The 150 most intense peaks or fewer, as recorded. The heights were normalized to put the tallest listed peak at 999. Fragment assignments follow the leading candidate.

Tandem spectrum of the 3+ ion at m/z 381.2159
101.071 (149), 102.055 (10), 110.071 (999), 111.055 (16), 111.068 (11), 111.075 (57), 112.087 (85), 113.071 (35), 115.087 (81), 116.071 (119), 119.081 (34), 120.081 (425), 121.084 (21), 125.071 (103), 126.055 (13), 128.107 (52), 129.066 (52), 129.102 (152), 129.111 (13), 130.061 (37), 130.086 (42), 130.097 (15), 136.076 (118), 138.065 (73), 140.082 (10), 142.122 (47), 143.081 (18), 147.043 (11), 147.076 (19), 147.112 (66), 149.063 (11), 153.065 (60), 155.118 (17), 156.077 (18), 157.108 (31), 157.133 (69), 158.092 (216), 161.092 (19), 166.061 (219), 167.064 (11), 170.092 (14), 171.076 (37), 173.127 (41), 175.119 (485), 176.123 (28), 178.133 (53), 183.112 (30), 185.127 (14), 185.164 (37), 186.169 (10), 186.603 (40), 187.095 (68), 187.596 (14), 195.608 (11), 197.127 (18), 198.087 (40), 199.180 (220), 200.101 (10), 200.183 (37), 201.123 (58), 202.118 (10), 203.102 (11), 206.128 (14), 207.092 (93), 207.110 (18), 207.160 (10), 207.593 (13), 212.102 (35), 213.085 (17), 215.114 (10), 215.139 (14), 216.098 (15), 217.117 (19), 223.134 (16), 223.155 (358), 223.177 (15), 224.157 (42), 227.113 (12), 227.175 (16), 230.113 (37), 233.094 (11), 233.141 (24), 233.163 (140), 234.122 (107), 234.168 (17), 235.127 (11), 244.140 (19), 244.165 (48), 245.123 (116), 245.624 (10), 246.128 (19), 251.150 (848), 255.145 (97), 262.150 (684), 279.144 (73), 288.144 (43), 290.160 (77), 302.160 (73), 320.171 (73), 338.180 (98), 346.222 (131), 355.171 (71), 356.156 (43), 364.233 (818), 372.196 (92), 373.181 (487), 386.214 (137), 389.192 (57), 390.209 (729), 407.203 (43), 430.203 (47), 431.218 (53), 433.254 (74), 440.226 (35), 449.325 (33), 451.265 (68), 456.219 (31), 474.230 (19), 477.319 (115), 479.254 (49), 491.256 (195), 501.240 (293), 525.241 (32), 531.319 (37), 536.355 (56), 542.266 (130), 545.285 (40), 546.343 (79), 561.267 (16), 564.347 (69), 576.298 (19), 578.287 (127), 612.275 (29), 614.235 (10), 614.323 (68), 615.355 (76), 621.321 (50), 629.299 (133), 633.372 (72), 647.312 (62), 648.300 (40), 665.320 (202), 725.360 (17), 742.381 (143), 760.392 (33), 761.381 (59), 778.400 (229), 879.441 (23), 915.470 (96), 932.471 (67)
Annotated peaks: 101.071 is imm Q; 110.071 is imm H; 111.075 is imm H M+1; 112.087 is imm R-NH3; 157.108 is y1-H2O; 158.092 is y1-NH3; 173.127 is int. LS-CO; 175.119 is y1; 176.123 is y1 M+1; 183.112 is int. LS-H2O; 186.603 is y3-H2O++; 187.095 is y3-NH3++; 187.596 is y3-NH3++ M+1; 195.608 is y3++; 198.087 is int. QS-H2O; 199.180 is a2; 200.183 is a2 M+1; 201.123 is int. LS; 202.118 is int. TQ-CO; 212.102 is int. TQ-H2O; 216.098 is int. QS; 223.155 is int. IH-CO; 224.157 is int. IH-CO M+1; 227.175 is b2; 230.113 is int. TQ; 244.140 is y2-H2O; 245.123 is y2-NH3; 246.128 is y2-NH3 M+1; 251.150 is int. IH; 262.150 is y2; 320.171 is int. HLS-H2O; 338.180 is int. HLS; 346.222 is b3-H2O; 364.233 is b3; 372.196 is y3-H2O; 373.181 is y3-NH3; 390.209 is y3; 449.325 is a4; 451.265 is int. IHLS; 474.230 is y4-NH3; 477.319 is b4; 491.256 is y4; 536.355 is a5; 546.343 is b5-H2O; 561.267 is y5-NH3; 564.347 is b5; 578.287 is y5; 633.372 is b6-H2O; 647.312 is y6-H2O; 665.320 is y6; 760.392 is y7-H2O; 761.381 is y7-NH3; 778.400 is y7; 915.470 is y8
Match: LIHLSSTQSR, very high
Monoisotopic mass: 1140.6251 Da
Error: +0.7 ppm
Matched intensity: 63%
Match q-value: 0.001
Protein: Protein SLFN14 (SLFN14, P0C7P3)
Species: Homo sapiens

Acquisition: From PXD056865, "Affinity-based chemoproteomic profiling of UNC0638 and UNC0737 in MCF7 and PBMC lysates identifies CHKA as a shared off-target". The origin of the sample is Homo sapiens. Sample conditions: strain: peripheral blood mononuclear cells; material: whole cell lysate; extract: affinity pull-down on immobilised UNC0965 (biotinylated UNC0638). Digestion was done with trypsin. Mass spectrometer: Q Exactive. Fragment m/z values are singly charged equivalents where a charge could be assigned, and as recorded otherwise.